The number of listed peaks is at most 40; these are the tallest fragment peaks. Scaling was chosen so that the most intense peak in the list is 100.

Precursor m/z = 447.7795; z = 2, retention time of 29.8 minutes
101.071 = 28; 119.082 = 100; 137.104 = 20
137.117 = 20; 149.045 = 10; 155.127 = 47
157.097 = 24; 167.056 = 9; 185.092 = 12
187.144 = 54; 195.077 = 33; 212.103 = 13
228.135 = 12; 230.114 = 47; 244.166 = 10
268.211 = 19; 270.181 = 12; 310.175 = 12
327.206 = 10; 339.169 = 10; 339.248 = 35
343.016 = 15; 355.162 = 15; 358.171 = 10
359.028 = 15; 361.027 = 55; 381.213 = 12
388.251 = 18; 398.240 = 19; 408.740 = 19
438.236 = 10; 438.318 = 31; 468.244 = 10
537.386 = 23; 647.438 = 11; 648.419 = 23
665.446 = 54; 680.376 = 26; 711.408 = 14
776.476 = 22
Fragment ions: y6 (665.446); b2 (230.114); y1 (155.127); y3 (339.248); y4 (438.318); imm. Q (101.071); y5 (537.386); y6-NH3 (648.419); y7-NH3 (776.476); y1-H2O (137.117); int(QVVA) (398.240); y2 (268.211); b2-H2O (212.103); int(VVA) (270.181); int(QVV) (327.206); b3 (358.171)
Interpretation: TQQVVAIK[Label:13C(6)15N(2)] (very strong, 99%)
Backbone bonds with an ion: 6 of 7; Order not shown by the fragments: T1-Q2

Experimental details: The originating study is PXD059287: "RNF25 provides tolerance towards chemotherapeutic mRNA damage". Species sampled: Homo sapiens. The proteins underwent trypsin digestion. Note that the data were acquired on Q Exactive Plus with HCD fragmentation.